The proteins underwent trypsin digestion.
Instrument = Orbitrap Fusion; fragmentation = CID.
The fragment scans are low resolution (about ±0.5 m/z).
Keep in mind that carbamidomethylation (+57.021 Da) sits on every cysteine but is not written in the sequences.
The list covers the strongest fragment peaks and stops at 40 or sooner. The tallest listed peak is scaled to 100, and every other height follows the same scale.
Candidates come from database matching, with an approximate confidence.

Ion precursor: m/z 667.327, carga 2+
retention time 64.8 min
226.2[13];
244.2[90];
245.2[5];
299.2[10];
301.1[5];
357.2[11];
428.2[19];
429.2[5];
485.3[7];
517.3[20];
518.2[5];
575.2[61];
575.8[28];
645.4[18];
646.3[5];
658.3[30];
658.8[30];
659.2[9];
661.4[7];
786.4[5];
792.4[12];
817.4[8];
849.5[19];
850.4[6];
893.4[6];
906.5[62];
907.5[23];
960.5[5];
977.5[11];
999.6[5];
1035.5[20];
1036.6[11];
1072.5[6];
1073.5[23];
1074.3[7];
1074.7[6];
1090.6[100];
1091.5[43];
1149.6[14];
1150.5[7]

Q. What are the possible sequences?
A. {"AINEGGFQCIPK": "near certain, 99%"}

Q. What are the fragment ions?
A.
y2 244.2
y3 357.2
y4 517.3
y5 645.4
y6 792.4
y7 849.5
y8 906.5
y9 1035.5
y10 1149.6
y10++ 575.2
b3 299.2
b4 428.2
b5 485.3
b8 817.4
b9 977.5
b10 1090.6
y2-H2O 226.2
b9-NH3 960.5
b10-H2O 1072.5
b10-NH3 1073.5
a7 661.4
precursor-H2O++ 658.8
b4 isotope 429.2
y5 isotope 646.3
y7 isotope 850.4
y8 isotope 907.5
y9 isotope 1036.6
b10 isotope 1091.5
y10 isotope 1150.5

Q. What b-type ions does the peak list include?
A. b3, b4, b5, b8, b9 and b10.